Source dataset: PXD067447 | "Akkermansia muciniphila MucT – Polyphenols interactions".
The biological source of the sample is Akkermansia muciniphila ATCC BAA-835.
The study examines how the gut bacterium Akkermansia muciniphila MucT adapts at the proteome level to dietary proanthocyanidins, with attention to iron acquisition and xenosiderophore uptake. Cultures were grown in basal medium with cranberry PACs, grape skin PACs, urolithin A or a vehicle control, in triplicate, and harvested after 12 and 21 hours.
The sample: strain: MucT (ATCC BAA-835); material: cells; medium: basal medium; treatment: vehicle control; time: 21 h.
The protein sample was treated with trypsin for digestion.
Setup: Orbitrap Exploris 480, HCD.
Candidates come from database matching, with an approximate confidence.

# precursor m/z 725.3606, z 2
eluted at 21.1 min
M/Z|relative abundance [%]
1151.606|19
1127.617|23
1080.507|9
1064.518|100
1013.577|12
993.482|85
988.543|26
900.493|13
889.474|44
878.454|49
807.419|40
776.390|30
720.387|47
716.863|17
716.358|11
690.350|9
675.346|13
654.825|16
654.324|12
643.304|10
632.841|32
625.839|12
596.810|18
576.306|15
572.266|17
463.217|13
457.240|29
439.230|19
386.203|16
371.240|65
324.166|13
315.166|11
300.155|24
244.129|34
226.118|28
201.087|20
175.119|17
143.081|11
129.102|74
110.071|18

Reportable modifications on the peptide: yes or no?
No, nothing to report.

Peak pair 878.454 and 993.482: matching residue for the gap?
A gap of 115.028 fits aspartate (D), residue mass 115.027.

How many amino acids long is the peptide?
14 amino acid residues.

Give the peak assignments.
175.12 [y1 +R]; 720.39 [y6]; 807.42 [y7 +S]; 878.45 [y8 +A]; 993.48 [y9 +D]; 1064.52 [y10 +A]; 596.81 [y11++ +K]; 654.32 [y12++ +D]; 143.08 [b2 +AA]; 386.20 [b4 +DK]; 457.24 [b5 +A]; 572.27 [b6 +D]; 643.30 [b7 +A]; 439.23 [b5-H2O]; 716.36 [precursor-H2O++]; 244.13 [internal DK]; 315.17 [internal ADK]; 654.83 [y12++ isotope]; 716.86 [precursor-H2O++ isotope]

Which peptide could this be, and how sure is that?
AADKADASPFMVAR [almost certain]
Apparently also in the isolation window: AEVYVLTKEEGGR/2 at m/z 725.88, with 201.09 [b2]; 300.16 [b3]; 463.22 [b4]; 675.35 [y6]; 776.39 [y7]; 889.47 [y8]; 988.54 [y9]; 1151.61 [y10]